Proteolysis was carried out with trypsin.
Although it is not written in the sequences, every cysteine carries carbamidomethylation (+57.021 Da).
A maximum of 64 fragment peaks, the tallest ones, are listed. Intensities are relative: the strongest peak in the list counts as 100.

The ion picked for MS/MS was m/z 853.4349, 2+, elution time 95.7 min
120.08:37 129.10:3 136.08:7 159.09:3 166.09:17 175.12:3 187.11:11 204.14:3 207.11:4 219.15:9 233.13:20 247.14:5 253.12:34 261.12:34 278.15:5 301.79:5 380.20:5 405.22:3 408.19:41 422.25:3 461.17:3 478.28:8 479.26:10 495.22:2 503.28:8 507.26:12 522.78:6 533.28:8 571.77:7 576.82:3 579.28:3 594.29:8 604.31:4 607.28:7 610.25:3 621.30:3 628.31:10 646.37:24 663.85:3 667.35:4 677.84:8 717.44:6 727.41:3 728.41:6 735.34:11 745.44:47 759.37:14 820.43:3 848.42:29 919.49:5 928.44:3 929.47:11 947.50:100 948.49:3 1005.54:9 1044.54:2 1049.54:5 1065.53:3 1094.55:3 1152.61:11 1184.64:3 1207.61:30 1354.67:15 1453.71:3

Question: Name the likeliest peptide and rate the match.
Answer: SDPGLHQLVPYFVSF 99%

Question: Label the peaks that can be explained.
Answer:
136.08,immonium Y
166.09,y1
253.12,y2
405.22,internal PGLH
408.19,internal PYF
478.28,internal HQLV
507.26,internal VPYF
522.78,b10(2+)
533.28,internal PGLHQ
594.29,internal PYFVS
604.31,b11(2+)
607.28,b6
646.37,internal PGLHQL
677.84,b12(2+)
735.34,b7
759.37,y6
820.43,a8
848.42,b8
947.50,b9
1044.54,b10
1207.61,b11
1354.67,b12

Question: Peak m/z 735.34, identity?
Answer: The m/z 735.34 peak is b7, meaning the first 7 residues (SDPGLHQ), charge 1+.